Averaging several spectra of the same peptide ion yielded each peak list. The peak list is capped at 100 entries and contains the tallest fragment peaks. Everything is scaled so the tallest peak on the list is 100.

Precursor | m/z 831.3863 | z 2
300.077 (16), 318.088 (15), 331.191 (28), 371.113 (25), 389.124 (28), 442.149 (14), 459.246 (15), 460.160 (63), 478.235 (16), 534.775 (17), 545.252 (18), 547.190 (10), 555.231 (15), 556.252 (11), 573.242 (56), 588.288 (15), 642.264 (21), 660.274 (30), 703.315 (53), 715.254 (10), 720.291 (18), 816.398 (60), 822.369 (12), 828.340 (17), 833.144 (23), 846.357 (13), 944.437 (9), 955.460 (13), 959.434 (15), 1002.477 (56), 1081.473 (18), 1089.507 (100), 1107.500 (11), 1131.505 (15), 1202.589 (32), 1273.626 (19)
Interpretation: DDSAALSWLDEQPSK
Assignment confidence: confident
Chemical formula: C71H108N18O28; Calculated monoisotopic mass: 1660.7580 Da; Matched intensity: 81%; Order not shown by the fragments: D1-S3, P13-K15
Fragment assignments: y3 = 331.191, y4 = 459.246, y5 = 588.288, y6 = 703.315, y7 = 816.398, y8 = 1002.477, y9 = 1089.507, y9 2+ = 545.252, y10 = 1202.589, y11 = 1273.626, b3 = 318.088, b4 = 389.124, b5 = 460.160, b6 = 573.242, b7 = 660.274, b8 = 846.357, b9 = 959.434, b3-H2O = 300.077, b4-H2O = 371.113, b5-H2O = 442.149, b6-H2O = 555.231, b7-H2O = 642.264, b8-H2O = 828.340, p-H2O 2+ = 822.369

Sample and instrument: Sample: Zea mays. The spectra were recorded with CID fragmentation.